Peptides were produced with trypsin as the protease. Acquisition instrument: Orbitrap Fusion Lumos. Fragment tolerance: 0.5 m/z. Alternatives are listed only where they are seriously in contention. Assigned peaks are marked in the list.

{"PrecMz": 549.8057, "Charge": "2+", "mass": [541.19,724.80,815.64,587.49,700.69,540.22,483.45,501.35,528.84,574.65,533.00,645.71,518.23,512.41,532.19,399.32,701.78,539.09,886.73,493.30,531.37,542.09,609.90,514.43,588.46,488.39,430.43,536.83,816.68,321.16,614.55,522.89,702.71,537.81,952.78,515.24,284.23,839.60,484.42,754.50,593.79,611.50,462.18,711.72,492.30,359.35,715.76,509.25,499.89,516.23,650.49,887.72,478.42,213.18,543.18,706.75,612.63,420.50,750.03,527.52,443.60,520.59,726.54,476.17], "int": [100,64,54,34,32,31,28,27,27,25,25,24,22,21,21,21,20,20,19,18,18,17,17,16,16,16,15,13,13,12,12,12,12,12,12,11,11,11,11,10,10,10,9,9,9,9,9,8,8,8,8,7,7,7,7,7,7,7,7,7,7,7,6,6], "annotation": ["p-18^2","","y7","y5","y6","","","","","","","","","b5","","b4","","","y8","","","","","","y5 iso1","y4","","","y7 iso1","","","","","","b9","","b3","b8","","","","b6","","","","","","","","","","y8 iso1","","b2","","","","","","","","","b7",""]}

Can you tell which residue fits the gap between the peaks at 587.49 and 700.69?
The gap amounts to 113.20; the matching residue is leucine or isoleucine (L/I) at residue mass 113.08.

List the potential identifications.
{"DPADIVDILK": 0.99}

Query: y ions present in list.
y4, y5, y6, y7 and y8.

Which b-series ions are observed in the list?
b2, b3, b4, b5, b6, b7, b8 and b9.

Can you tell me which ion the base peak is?
The peak at m/z 541.19 is assigned to p-18^2, which represents the whole peptide after loss of water.